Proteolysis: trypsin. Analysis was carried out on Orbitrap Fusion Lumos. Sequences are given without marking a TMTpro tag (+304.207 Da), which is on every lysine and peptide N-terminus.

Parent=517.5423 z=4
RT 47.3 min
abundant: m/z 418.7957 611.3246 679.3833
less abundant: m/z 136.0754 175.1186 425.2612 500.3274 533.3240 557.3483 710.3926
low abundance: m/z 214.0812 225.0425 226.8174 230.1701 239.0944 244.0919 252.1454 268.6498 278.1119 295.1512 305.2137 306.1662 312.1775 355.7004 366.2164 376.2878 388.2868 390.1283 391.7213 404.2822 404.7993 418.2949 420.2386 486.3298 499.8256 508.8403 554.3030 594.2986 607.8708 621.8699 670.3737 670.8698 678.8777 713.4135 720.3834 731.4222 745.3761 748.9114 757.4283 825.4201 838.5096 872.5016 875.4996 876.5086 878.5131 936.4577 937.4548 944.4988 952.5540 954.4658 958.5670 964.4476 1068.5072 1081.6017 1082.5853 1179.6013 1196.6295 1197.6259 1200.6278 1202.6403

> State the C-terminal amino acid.
Arginine (R).

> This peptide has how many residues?
12 amino acid residues.

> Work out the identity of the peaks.
175.1186 → y(1)
312.1775 → y(2)
425.2612 → y(3)
554.3030 → y(4)
611.3246 → y(5)
306.1662 → y(5)++
710.3926 → y(6)
355.7004 → y(6)++
825.4201 → y(7)
954.4658 → y(8)
1068.5072 → y(9)
404.2822 → b(1)
418.7957 → b(2)++
500.3274 → b(3)++
557.3483 → b(4)++
621.8699 → b(5)++
679.3833 → b(6)++
757.4283 → b(8)++
295.1512 → y(2)-NH3
268.6498 → y(4)-H2O++
594.2986 → y(5)-NH3
936.4577 → y(8)-H2O
670.3737 → b(6)-H2O++
670.8698 → b(6)-NH3++
748.9114 → b(8)-NH3++
376.2878 → a(1)
244.0919 → int(NE)
278.1119 → int(YN)
136.0754 → Imm-Y
305.2137 → tag ion

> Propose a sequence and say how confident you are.
1) VKYNEDVGELHR (prob. 0.99)